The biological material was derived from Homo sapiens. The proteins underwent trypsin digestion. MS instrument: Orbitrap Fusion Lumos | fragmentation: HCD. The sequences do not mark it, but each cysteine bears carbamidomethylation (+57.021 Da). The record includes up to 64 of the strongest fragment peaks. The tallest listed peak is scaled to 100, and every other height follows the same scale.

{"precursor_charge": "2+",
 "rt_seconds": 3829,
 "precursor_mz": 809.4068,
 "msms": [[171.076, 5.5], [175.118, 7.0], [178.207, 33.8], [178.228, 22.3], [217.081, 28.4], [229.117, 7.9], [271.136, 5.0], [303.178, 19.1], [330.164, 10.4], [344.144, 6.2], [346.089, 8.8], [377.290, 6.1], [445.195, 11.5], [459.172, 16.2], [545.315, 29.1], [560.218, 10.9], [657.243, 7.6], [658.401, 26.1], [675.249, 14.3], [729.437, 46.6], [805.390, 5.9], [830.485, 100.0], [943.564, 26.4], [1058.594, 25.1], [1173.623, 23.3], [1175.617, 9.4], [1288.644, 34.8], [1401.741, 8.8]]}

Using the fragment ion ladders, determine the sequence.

The precursor ion (m/z 809.4068, charge 2+) has a neutral mass of 1616.799 Da.

y ions, from the C-terminus, starting at water plus a proton (19.018):
y1 175.118: +156.100 = R
y2 303.178: +128.060 = Q
y ion 545.315: +242.137 = maybe E + L/I, or K + N; order not shown
y ion 658.401: +113.086 = L/I
y ion 729.437: +71.036 = A
y ion 830.485: +101.048 = T
y ion 943.564: +113.079 = L/I
y ion 1058.594: +115.030 = D
y ion 1173.623: +115.029 = D
y ion 1288.644: +115.021 = D
y ion 1401.741: +113.097 = L/I
The gap from the last y ion to the whole peptide (MH+) is 216.07, which corresponds to maybe D + T, or E + S; order not shown

b series (read from the N-terminus; start 1.007, a proton):
b2 217.081: +216.074 = maybe D + T, or E + S; order not shown
b3 330.164: +113.083 = L/I
b4 445.195: +115.031 = D
b5 560.218: +115.023 = D
b6 675.249: +115.031 = D

These singly charged ions give only part of the sequence: (216.074 Da)LDDDLTAL(242.137 Da)QR. L = Leu or Ile.

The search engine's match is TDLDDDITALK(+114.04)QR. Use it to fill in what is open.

Gap 216.074 -> TD (216.075)
Gap 242.137 -> K(+114.04) (242.138)
Whole peptide: calculated 1616.801 Da, measured 1616.799.

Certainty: confident
Peaks accounted for: 175.118 -> y1, 217.081 -> b2, 229.117 -> internal DL, 303.178 -> y2, 330.164 -> b3, 344.144 -> internal DLD, 346.089 -> internal DDD, 445.195 -> b4, 459.172 -> internal DLDD, 545.315 -> y3, 560.218 -> b5, 657.243 -> b6-H2O, 658.401 -> y4, 675.249 -> b6, 729.437 -> y5, 830.485 -> y6, 943.564 -> y7, 1058.594 -> y8, 1173.623 -> y9, 1288.644 -> y10, 1401.741 -> y11